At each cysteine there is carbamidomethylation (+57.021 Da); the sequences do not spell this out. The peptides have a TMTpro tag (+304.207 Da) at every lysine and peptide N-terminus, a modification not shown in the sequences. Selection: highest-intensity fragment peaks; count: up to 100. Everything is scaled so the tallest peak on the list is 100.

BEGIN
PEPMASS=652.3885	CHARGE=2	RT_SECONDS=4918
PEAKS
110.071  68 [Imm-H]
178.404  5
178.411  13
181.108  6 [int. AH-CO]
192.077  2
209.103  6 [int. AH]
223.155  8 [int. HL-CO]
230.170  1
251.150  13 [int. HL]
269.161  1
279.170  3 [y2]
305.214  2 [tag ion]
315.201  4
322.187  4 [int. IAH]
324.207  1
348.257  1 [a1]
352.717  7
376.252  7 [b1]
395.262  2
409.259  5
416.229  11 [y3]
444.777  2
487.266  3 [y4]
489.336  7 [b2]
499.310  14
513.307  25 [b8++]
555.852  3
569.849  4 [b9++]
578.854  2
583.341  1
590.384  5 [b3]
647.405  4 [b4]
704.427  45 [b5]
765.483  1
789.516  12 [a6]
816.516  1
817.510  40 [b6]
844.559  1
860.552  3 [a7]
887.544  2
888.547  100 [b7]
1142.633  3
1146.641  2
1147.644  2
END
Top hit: ALTGGIAHLF [99%]
Mods: only the fixed ones | Mass error: +0.3 ppm | Explained intensity: 83% | Cleavages seen: 9 of 9 | Neutral mass: 1302.762 Da | Termini: one end was not made by the enzyme

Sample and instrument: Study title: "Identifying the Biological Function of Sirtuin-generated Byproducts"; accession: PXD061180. organism=Homo sapiens. Experimental condition: strain: HCT116; material: cell lysate; extract: soluble fraction after 48-58 °C heat gradient; multiplexed treatments: water control, O-acetyl-ADP-ribose, ADP-ribose, nicotinamide, NAD, AMP (1 mM each). Digestion: trypsin. Run on Orbitrap Fusion Lumos, fragmented with HCD.